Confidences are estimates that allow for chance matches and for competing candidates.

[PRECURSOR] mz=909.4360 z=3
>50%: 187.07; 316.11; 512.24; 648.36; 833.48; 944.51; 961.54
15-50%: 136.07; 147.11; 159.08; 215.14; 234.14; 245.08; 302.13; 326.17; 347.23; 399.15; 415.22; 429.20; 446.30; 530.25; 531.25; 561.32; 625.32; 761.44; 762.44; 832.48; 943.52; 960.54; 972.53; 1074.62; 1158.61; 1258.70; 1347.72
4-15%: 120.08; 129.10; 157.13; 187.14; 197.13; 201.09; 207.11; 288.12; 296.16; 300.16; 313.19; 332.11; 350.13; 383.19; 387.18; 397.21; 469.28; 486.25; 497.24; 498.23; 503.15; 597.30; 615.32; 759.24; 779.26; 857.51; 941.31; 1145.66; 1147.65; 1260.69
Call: DAEITIYADGSDESDAIQAISDVLSK (prob. 0.99)
Modified residues: none; Molecular formula: C115H184N28O48; Monoisotopic mass: 2725.2818 Da; Error: +1.6 ppm; Share of listed intensity explained: 55%; Backbone bonds with an ion: 13 of 25; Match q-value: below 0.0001; Precursor neutral mass: 2725.286 Da; Order not fixed by the main ion series: D1-A2, I6-I17
Peaks accounted for:
  316.11 b3
  512.24 b5-18
  187.07 b2
  648.36 y6
  234.14 y2
  943.52 y9-17
  347.23 y3
  625.32 b6-18
  832.48 y8
  761.44 y7
  159.08 a2
  415.22 internal AEIT
  446.30 y4
  960.54 y9
  215.14 y4-17^2
  561.32 y5
  429.20 b4
  136.07 imm(Y)
  302.13 internal SDV
  530.25 b5
  147.11 y1
  245.08 internal DE
  129.10 y1-18
  201.09 internal AE
  313.19 internal AIQ
  288.12 a3
  350.13 internal YAD
  300.16 internal DAI
  332.11 internal SDE
  387.18 internal SDAI

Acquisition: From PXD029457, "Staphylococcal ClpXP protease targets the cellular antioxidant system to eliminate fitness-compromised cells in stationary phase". Species sampled: Staphylococcus aureus. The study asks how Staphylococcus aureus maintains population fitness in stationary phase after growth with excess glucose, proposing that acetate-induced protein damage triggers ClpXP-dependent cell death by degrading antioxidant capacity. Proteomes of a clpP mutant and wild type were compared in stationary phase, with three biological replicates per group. Proteolysis was carried out with trypsin. Instrument: Orbitrap Fusion Lumos.